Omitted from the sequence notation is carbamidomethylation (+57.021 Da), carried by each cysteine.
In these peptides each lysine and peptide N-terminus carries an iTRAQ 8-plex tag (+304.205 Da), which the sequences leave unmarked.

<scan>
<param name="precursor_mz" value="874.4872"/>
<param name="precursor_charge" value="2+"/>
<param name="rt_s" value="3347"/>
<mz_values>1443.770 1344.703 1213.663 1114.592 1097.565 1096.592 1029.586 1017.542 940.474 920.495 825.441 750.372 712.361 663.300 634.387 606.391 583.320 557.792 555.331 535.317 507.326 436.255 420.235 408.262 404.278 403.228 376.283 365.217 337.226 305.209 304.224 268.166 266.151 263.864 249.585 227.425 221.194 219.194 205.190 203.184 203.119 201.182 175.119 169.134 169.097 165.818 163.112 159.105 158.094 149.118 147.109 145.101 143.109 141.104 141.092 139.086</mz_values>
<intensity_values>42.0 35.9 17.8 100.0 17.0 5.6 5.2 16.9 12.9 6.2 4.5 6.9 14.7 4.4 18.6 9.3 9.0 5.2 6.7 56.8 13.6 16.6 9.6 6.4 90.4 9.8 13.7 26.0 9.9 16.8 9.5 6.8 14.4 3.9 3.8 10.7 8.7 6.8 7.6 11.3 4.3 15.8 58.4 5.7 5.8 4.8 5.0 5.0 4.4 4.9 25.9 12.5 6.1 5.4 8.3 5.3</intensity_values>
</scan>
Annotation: 1114.592: y10, 404.278: b1, 175.119: y1, 535.317: b2, 1344.703: y12, 365.217: int(VPPA), 634.387: b3, 1213.663: y11, 1097.565: y10-NH3, 1017.542: y9, 436.255: int(PPAVA), 266.151: int(PPA), 376.283: a1, 507.326: a2, 403.228: y3, 606.391: a3, 583.320: int(PPAVAF), 750.372: y6, 268.166: int(PAV), 920.495: y8, 169.097: int(PA), 1096.592: y10-H2O, 557.792: y10++, 158.094: y1-NH3
Top hit: VMVPPAVAFELDR (0.99)
Mods: only the fixed ones
Calculated monoisotopic mass: 1746.9645 Da
Protein's organism: Capra hircus
Measured neutral mass: 1746.960 Da

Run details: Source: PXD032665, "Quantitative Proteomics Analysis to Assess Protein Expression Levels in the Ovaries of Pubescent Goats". Sample organism: Capra hircus. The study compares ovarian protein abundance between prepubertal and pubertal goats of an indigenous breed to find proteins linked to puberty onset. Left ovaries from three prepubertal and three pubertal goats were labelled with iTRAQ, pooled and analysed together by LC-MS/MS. The sample: strain: Anhui white goat; material: ovary; itraq mix: prepubertal and pubertal ovaries. The proteins underwent trypsin digestion. The mass spectrometer used for acquisition was Q Exactive HF.